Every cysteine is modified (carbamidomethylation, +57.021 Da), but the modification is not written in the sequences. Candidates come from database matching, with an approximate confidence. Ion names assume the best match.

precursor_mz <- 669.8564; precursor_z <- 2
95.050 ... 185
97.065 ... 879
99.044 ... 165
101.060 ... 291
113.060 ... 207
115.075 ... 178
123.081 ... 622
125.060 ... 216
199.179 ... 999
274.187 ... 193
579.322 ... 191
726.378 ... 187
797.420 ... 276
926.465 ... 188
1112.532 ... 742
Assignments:
m/z 274.187: y2
m/z 579.322: y5
m/z 726.378: y6
m/z 797.420: y7
m/z 926.465: y8
m/z 1112.532: y10
m/z 199.179: a2
Peptide: LLGEEAFSFAVR 90%
Modified residues: none | Molecular formula: C62H95N15O18 | Precursor mass error: +0.2 ppm | Explained intensity: 50% | Cleavages seen: 6 of 11 | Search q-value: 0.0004 | Source protein: Uncharacterized protein (CHLRE_10g439900v5, A0A2K3DAF7) | Location: 68-79 | Measured neutral mass: 1337.698 Da

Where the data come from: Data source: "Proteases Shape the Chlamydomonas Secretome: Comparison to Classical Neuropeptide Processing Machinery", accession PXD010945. Sample origin: Chlamydomonas reinhardtii. The sample: material: soluble secretome of mating gametes; extract: SDS-PAGE gel slice, tryptic digest. Proteins were digested with trypsin. The instrument in this experiment was Orbitrap Fusion.